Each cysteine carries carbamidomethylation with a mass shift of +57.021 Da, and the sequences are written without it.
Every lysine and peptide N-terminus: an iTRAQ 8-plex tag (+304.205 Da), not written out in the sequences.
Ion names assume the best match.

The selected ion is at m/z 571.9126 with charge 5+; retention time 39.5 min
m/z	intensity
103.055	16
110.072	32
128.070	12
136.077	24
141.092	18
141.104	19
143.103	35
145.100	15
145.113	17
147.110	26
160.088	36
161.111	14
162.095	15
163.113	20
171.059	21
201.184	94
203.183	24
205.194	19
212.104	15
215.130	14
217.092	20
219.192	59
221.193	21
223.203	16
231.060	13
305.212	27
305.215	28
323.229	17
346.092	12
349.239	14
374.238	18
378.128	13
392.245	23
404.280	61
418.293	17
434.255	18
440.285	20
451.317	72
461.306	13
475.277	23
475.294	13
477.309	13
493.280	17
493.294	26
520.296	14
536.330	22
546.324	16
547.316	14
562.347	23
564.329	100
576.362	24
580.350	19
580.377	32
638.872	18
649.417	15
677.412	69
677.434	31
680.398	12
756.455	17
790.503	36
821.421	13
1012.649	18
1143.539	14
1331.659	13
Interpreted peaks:
305.212: cleaved tag
378.128: int. FDD
392.245: b1
451.317: y1
475.277: b2-18
493.294: b2
536.330: a3
546.324: b3-18
562.347: y2-18
564.329: b3
580.350: y2
580.377: y4^2
649.417: a4
677.412: b4
790.503: b5
1012.649: y3
Proposed peptide: STAIIFDDDEGDLFKEK
Estimated confidence: confident
Modified residues: only the fixed ones
Formula: C107[13C]21H203N28[15N]3O41
Calculated mass: 2854.5368 Da
Error: -3.6 ppm
Share of listed intensity explained: 34%
Backbone bonds with an ion: 9 of 16
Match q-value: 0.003
Source protein: WASH complex subunit 2 (Washc2, Q6PGL7)
Protein positions: 472-488
Stretches of unproven order: F6-L13

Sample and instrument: The sample was prepared from Mus musculus. Sample details: material: cultured fibroblast cells; time: 24 h treatment; medium: DMEM with 10% fetal bovine serum; mixed in run: normal NIH-3T3 and Ras-transformed NIH-3T3 cells treated with vehicle (DMSO), geldanamycin, PU-H71 or pochoxime A. Protease: trypsin. The instrument in this experiment was TripleTOF 5600.